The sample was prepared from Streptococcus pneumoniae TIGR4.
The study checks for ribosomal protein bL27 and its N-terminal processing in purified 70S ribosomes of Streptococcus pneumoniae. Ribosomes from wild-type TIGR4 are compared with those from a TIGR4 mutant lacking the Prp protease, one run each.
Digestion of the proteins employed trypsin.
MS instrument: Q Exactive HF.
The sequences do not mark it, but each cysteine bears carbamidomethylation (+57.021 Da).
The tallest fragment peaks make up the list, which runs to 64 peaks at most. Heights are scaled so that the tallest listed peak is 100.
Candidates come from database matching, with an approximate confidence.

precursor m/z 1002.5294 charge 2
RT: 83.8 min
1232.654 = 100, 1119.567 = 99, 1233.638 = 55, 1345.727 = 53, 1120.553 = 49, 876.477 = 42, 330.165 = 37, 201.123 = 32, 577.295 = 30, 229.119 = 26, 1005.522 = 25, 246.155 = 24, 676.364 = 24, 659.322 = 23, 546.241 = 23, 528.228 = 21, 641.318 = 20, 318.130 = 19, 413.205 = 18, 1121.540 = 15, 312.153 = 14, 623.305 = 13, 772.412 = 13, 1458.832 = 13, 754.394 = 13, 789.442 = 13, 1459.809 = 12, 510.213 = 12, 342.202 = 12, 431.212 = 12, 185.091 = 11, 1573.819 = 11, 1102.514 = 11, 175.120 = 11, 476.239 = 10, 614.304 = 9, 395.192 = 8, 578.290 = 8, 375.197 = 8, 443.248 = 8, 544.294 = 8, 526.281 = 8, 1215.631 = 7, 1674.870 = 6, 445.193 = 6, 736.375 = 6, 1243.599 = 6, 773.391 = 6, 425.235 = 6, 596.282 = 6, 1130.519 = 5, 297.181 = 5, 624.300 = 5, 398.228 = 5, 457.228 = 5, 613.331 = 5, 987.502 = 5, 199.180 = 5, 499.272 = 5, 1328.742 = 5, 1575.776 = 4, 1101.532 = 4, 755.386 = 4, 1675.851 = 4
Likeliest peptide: DLTTDLLINESIVTTEAR
ID confidence: 0.99
PTMs: none
Molecular formula: C85H146N22O33
Intensity explained: 71%
Backbone bonds with an ion: 16 of 17
From protein: Large ribosomal subunit protein bL17 (rplQ, Q97ST6)
Location: 19-36
Taxon: Streptococcus pneumoniae
Residues the ladder does not order: D1-L2
Fragment matches:
m/z 175.12: y1
m/z 201.12: a2
m/z 229.12: b2
m/z 246.16: y2
m/z 312.15: b3-H2O
m/z 318.13: int(TTD)
m/z 330.17: b3
m/z 342.20: int(DLL)
m/z 375.20: y3
m/z 413.21: b4-H2O
m/z 431.21: b4
m/z 443.25: int(TDLL)
m/z 476.24: y4
m/z 528.23: b5-H2O
m/z 546.24: b5
m/z 577.30: y5
m/z 641.32: b6-H2O
m/z 659.32: b6
m/z 676.36: y6
m/z 754.39: b7-H2O
m/z 772.41: b7
m/z 789.44: y7
m/z 876.48: y8
m/z 987.50: y9-H2O
m/z 1005.52: y9
m/z 1101.53: y10-H2O
m/z 1119.57: y10
m/z 1215.63: b11
m/z 1232.65: y11
m/z 1345.73: y12
m/z 1458.83: y13
m/z 1573.82: y14
m/z 1674.87: y15